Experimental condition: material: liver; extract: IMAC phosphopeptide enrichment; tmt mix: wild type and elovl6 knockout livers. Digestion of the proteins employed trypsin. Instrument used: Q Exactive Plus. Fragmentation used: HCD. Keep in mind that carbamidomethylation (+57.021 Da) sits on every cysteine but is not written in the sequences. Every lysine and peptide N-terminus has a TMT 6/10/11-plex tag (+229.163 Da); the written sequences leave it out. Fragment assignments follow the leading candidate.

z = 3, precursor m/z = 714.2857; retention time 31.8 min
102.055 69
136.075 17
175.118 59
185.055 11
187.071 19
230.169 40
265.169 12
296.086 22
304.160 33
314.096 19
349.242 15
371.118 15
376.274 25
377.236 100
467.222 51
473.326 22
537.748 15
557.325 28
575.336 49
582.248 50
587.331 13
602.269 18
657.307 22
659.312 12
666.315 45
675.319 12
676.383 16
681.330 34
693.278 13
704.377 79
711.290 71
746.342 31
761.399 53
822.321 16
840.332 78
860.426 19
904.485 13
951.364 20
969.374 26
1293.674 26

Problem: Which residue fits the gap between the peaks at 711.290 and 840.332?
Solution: The interval measures 129.042 and matches glutamate (E), residue mass 129.043.

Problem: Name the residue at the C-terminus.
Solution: R (arginine).

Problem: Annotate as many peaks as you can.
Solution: y1 +R = 175.118, y2 +E = 304.160, y3 +Y = 467.222, y4 +D = 582.248, y5 +E = 711.290, y6 +E = 840.332, y7 +E = 969.374, b1 +F = 377.236, b3 +PT = 575.336, b4 +E = 704.377, b5 +G = 761.399, y5-18 = 693.278, y6-18 = 822.321, y7-18 = 951.364, b3-18 = 557.325, a1 = 349.242, a4 = 676.383, EG internal = 187.071, imm. E = 102.055, imm. Y = 136.075, whole tag = 230.169

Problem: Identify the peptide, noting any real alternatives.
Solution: FPTEGES[+79.9663]DEEEDYER, probability 99%

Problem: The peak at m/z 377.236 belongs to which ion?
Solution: m/z 377.236 corresponds to b1, i.e. the first residue (F), charge 1+.

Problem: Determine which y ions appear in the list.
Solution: y1, y2, y3, y4, y5, y6 and y7.

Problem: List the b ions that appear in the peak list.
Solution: b1, b3, b4 and b5.

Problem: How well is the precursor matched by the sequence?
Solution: Using the theoretical m/z of 714.2860, one obtains an error of -0.4 ppm.